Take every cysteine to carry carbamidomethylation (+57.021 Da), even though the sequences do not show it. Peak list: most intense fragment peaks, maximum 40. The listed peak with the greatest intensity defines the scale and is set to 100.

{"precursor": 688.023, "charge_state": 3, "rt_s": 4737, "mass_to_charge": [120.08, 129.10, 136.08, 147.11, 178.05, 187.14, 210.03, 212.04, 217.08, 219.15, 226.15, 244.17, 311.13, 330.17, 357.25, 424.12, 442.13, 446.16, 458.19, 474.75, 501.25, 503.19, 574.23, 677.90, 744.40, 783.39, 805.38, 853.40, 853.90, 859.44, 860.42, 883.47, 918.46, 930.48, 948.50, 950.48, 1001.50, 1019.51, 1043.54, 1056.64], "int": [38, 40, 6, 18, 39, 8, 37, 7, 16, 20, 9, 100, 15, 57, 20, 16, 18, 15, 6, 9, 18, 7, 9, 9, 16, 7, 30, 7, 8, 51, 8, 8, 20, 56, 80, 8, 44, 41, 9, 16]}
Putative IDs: {"KFLDGDELTLADCNLLPK": "99%"}
Elemental formula: C91H148N22O30S
Theoretical neutral mass: 2061.0452 Da
Explained intensity: 56%
Cleavages seen: 9 of 17
Fragment ions: 244.17 (y2), 930.48 (y8), 859.44 (y7), 1001.50 (b9-18), 1019.51 (b9), 129.10 (y1-18), 120.08 (imm. F), 805.38 (b7), 918.46 (b8), 357.25 (y3), 501.25 (b9-18^2+), 147.11 (y1), 744.40 (y6), 226.15 (y2-18), 1043.54 (y9), 853.90 (b15^2+ M+1), 853.40 (b15^2+), 503.19 (int DCNL)

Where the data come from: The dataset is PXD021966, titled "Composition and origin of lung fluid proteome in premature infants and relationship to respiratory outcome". In terms of species, the sample is from Homo sapiens. The proteins were cleaved with trypsin. Measured on Q Exactive (HCD).